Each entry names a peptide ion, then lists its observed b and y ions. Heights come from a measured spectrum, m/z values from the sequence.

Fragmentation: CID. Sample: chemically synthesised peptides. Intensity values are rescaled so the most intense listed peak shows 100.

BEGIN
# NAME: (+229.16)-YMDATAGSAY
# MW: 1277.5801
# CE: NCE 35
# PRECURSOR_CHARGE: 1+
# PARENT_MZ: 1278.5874
• peak 393.234 6 (b1)
• peak 524.274 10 (b2)
• peak 639.301 100 (b3)
• peak 640.294 2 (y7)
• peak 710.338 31 (b4)
• peak 811.386 51 (b5)
• peak 882.423 56 (b6)
• peak 886.361 1 (y9)
• peak 939.444 43 (b7)
• peak 1026.476 72 (b8)
• peak 1097.513 69 (b9)
END

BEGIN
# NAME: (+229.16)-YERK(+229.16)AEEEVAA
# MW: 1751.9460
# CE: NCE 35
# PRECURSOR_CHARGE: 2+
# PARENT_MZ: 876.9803
• peak 393.234 1 (b1)
• peak 518.246 3 (y5)
• peak 522.276 7 (b2)
• peak 553.840 6 (b5(2+))
• peak 616.346 11 (y9(2+))
• peak 618.361 18 (b6(2+))
• peak 647.288 2 (y6)
• peak 678.377 3 (b3)
• peak 680.867 2 (y10(2+))
• peak 682.882 32 (b7(2+))
• peak 718.325 1 (y7)
• peak 747.404 93 (b8(2+))
• peak 796.938 83 (b9(2+))
• peak 832.456 100 (b10(2+))
• peak 1075.583 3 (y8)
• peak 1231.684 4 (y9)
• peak 1235.715 2 (b6)
• peak 1360.727 1 (y10)
• peak 1364.757 2 (b7)
END

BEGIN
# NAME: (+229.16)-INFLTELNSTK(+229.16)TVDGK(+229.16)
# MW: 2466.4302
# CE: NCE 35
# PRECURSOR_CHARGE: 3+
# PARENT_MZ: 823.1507
• peak 343.254 12 (b1)
• peak 376.276 6 (y1)
• peak 433.297 100 (y2)
• peak 457.297 9 (b2)
• peak 548.324 14 (y3)
• peak 553.353 8 (y6(2+))
• peak 604.366 23 (b3)
• peak 647.393 24 (y4)
• peak 704.414 14 (y9(2+))
• peak 717.450 17 (b4)
• peak 748.440 18 (y5)
• peak 760.956 15 (y10(2+))
• peak 825.477 3 (y11(2+))
• peak 860.506 17 (b11(2+))
• peak 876.001 12 (y12(2+))
• peak 911.030 20 (b12(2+))
• peak 932.543 20 (y13(2+))
• peak 947.540 18 (b6)
• peak 960.564 9 (b13(2+))
• peak 1006.077 14 (y14(2+))
• peak 1018.077 100 (b14(2+))
• peak 1046.588 8 (b15(2+))
• peak 1060.624 8 (b7)
• peak 1063.099 24 (y15(2+))
• peak 1105.698 5 (y6)
• peak 1174.667 6 (b8)
• peak 1206.746 3 (y7)
• peak 1261.699 3 (b9)
• peak 1293.778 2 (y8)
• peak 1362.747 2 (b10)
• peak 1407.821 3 (y9)
END

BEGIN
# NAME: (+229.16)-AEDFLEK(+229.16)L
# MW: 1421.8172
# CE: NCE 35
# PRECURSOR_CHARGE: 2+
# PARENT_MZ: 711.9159
• peak 301.207 13 (b1)
• peak 430.250 18 (b2)
• peak 439.781 1 (y5(2+))
• peak 489.360 35 (y2)
• peak 497.295 2 (y6(2+))
• peak 545.277 100 (b3)
• peak 561.816 1 (y7(2+))
• peak 618.402 18 (y3)
• peak 646.369 54 (b7(2+))
• peak 692.345 15 (b4)
• peak 731.486 11 (y4)
• peak 805.429 14 (b5)
• peak 878.555 93 (y5)
• peak 934.472 28 (b6)
• peak 993.582 18 (y6)
• peak 1122.624 12 (y7)
END

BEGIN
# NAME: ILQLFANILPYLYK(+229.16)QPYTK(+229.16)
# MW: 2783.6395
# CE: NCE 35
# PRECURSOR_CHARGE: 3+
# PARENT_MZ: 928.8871
• peak 355.234 5 (b3)
• peak 369.223 1 (y4(2+))
• peak 376.276 6 (y1)
• peak 433.253 1 (y5(2+))
• peak 468.318 4 (b4)
• peak 477.323 3 (y2)
• peak 611.882 4 (y6(2+))
• peak 615.386 6 (b5)
• peak 640.387 5 (y3)
• peak 686.424 10 (b6)
• peak 693.413 9 (y7(2+))
• peak 737.440 26 (y4)
• peak 749.955 11 (y8(2+))
• peak 800.466 8 (b7)
• peak 831.487 9 (y9(2+))
• peak 865.498 17 (y5)
• peak 880.013 100 (y10(2+))
• peak 913.551 53 (b8)
• peak 936.555 83 (y11(2+))
• peak 960.582 5 (b14(2+))
• peak 993.097 23 (y12(2+))
• peak 1024.611 19 (b15(2+))
• peak 1026.635 26 (b9)
• peak 1050.119 37 (y13(2+))
• peak 1085.637 44 (y14(2+))
• peak 1154.669 4 (b17(2+))
• peak 1159.172 44 (y15(2+))
• peak 1205.193 5 (b18(2+))
• peak 1215.714 15 (y16(2+))
• peak 1222.756 3 (y6)
• peak 1286.751 2 (b11)
• peak 1399.835 2 (b12)
END

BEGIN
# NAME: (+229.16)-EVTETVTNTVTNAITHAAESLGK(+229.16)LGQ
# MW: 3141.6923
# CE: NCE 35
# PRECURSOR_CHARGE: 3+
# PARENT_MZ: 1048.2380
• peak 359.213 8 (b1)
• peak 366.234 3 (y5(2+))
• peak 422.776 1 (y6(2+))
• peak 458.281 8 (b2)
• peak 466.292 1 (y7(2+))
• peak 559.329 12 (b3)
• peak 670.380 10 (y11(2+))
• peak 674.440 10 (y4)
• peak 688.371 16 (b4)
• peak 720.904 12 (y12(2+))
• peak 731.461 50 (y5)
• peak 777.446 8 (y13(2+))
• peak 789.419 20 (b5)
• peak 812.965 15 (y14(2+))
• peak 844.545 34 (y6)
• peak 869.986 10 (y15(2+))
• peak 888.488 34 (b6)
• peak 920.510 21 (y16(2+))
• peak 931.577 63 (y7)
• peak 970.044 14 (y17(2+))
• peak 971.010 44 (b16(2+))
• peak 989.535 24 (b7)
• peak 1006.529 100 (b17(2+))
• peak 1020.568 64 (y18(2+))
• peak 1060.620 31 (y8)
• peak 1077.589 5 (y19(2+))
• peak 1103.578 14 (b8)
• peak 1106.568 43 (b19(2+))
• peak 1128.113 10 (y20(2+))
• peak 1131.657 74 (y9)
• peak 1150.084 20 (b20(2+))
• peak 1177.647 15 (y21(2+))
• peak 1202.694 56 (y10)
• peak 1204.626 16 (b9)
• peak 1206.626 24 (b21(2+))
• peak 1228.171 16 (y22(2+))
• peak 1235.137 14 (b22(2+))
• peak 1292.693 9 (y23(2+))
• peak 1303.694 23 (b10)
• peak 1339.753 41 (y11)
• peak 1343.216 9 (y24(2+))
• peak 1392.751 15 (y25(2+))
• peak 1404.742 11 (b11)
• peak 1413.766 5 (b23(2+))
• peak 1440.801 55 (y12)
• peak 1470.308 4 (b24(2+))
• peak 1518.785 5 (b12)
• peak 1553.885 12 (y13)
• peak 1589.822 15 (b13)
• peak 1624.922 10 (y14)
• peak 1702.906 24 (b14)
• peak 1738.965 4 (y15)
• peak 1803.954 12 (b15)
• peak 1840.013 3 (y16)
• peak 1939.081 5 (y17)
• peak 1941.013 5 (b16)
END

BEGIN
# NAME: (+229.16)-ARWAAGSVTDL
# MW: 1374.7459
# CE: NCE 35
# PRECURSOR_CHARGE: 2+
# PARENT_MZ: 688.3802
• peak 457.308 1 (b2)
• peak 465.261 4 (b7(2+))
• peak 514.796 6 (b8(2+))
• peak 565.319 11 (b9(2+))
• peak 622.833 100 (b10(2+))
• peak 714.425 1 (b4)
• peak 785.462 1 (b5)
• peak 929.515 2 (b7)
• peak 1028.584 4 (b8)
• peak 1129.632 1 (b9)
END

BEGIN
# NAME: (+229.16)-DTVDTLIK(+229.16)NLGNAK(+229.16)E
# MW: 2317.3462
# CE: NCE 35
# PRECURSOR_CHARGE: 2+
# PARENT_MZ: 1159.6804
• peak 345.197 2 (b1)
• peak 446.245 5 (b2)
• peak 505.318 8 (y2)
• peak 545.313 5 (b3)
• peak 576.355 7 (y3)
• peak 660.340 46 (b4)
• peak 666.406 5 (y8(2+))
• peak 672.911 3 (b8(2+))
• peak 690.398 6 (y4)
• peak 722.948 7 (y9(2+))
• peak 729.932 5 (b9(2+))
• peak 747.420 23 (y5)
• peak 761.388 11 (b5)
• peak 779.490 4 (y10(2+))
• peak 786.474 3 (b10(2+))
• peak 814.985 3 (b11(2+))
• peak 830.014 83 (y11(2+))
• peak 860.504 15 (y6)
• peak 872.006 7 (b12(2+))
• peak 874.472 18 (b6)
• peak 887.527 10 (y12(2+))
• peak 907.525 7 (b13(2+))
• peak 937.062 3 (y13(2+))
• peak 974.547 27 (y7)
• peak 987.556 100 (b7)
• peak 1086.154 64 (b14(2+))
• peak 1331.805 35 (y8)
• peak 1344.814 18 (b8)
• peak 1444.889 17 (y9)
• peak 1458.857 15 (b9)
• peak 1557.973 6 (y10)
• peak 1571.941 12 (b10)
• peak 1628.962 5 (b11)
• peak 1659.021 34 (y11)
• peak 1743.005 6 (b12)
• peak 1774.047 7 (y12)
• peak 1814.042 5 (b13)
• peak 1873.116 1 (y13)
• peak 1974.164 5 (y14)
END